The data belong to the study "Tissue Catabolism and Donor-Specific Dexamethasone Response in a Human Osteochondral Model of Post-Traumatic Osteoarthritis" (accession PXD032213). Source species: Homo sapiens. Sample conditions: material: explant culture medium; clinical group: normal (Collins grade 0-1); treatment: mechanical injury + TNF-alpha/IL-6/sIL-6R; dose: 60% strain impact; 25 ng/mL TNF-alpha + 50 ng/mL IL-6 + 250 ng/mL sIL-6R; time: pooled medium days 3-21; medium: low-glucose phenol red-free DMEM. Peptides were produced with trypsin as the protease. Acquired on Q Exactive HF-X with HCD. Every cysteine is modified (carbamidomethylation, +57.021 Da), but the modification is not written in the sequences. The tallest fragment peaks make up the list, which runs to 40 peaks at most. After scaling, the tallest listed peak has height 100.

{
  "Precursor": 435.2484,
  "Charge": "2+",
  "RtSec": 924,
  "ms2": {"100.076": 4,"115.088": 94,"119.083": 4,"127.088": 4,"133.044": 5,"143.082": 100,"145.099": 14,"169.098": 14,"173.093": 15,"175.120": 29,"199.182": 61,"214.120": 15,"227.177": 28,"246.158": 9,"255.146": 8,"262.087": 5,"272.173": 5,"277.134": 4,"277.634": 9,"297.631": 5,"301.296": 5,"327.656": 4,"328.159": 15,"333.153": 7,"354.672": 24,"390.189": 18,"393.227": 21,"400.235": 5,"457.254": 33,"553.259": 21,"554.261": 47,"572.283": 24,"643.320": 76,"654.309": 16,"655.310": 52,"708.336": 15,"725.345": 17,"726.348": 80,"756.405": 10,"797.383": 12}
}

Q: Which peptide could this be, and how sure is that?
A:
#1 ILAN[Deamidated]GGAPR (99%)

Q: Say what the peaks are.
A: 175.120 is y1 | 199.182 is a2 | 227.177 is b2 | 255.146 is y2-NH3 | 272.173 is y2 | 400.235 is y4 | 457.254 is y5 | 572.283 is y6 | 643.320 is y7 | 756.405 is y8